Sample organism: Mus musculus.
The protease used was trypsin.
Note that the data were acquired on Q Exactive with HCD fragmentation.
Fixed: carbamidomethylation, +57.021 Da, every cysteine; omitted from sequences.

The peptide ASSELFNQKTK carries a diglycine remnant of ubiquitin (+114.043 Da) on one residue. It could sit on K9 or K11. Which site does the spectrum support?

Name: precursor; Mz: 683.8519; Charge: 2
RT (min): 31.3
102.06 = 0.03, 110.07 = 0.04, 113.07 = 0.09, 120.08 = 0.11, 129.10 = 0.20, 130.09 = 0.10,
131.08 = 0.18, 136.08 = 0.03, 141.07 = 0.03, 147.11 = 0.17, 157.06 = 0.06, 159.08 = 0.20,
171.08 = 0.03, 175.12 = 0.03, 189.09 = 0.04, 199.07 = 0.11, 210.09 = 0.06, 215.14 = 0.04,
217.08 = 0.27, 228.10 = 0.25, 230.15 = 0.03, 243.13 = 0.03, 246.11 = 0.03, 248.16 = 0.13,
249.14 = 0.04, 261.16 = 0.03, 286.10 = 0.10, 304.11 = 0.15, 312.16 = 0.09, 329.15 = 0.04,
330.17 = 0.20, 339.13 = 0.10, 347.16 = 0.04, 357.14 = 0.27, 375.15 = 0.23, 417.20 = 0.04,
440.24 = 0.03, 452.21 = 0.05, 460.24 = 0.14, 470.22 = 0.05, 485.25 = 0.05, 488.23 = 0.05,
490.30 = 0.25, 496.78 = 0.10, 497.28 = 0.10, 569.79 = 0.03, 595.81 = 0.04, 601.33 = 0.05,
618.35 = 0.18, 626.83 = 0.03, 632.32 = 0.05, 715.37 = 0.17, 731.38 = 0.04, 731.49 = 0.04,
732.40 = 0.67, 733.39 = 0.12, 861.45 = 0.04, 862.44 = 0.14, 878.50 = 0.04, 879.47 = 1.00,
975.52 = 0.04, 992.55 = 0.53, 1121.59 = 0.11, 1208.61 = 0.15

The modification is placed on K9, which gives ASSELFNQK[+114.0429]TK. A modification at K9 accounts for y1 at 147.11 and y2 at 248.16, whereas one at K11 does not.

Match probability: 99%
Ions assigned:
- 879.47: y6
- 732.40: y5
- 992.55: y7
- 357.14: b4-18
- 217.08: int SE
- 490.30: y3
- 228.10: b3-18
- 375.15: b4
- 129.10: y1-18
- 330.17: int SEL
- 159.08: b2
- 131.08: a2
- 618.35: y4
- 147.11: y1
- 715.37: y5-17
- 304.11: int SSE
- 862.44: y6-17
- 460.24: a5
- 248.16: y2
- 199.07: int SE-18
- 1121.59: y8
- 120.08: imm. F
- 497.28: y7^2 13C
- 496.78: y7^2
- 286.10: int SSE-18
- 130.09: y1-17
- 312.16: int SEL-18
- 488.23: b5
- 632.32: int FNQK[+114.0429]
- 601.33: y4-17
- 485.25: int NQK[+114.0429]
- 470.22: b5-18
- 975.52: y7-17
- 215.14: int EL-28
- 417.20: int SSEL
- 189.09: int SE-28
- 861.45: y6-18
- 595.81: y9-18^2
- 347.16: a4
- 102.06: imm. E
- 230.15: y2-18
- 261.16: int LF
- 440.24: y6^2
- 141.07: b2-18
- 243.13: int EL
- 246.11: b3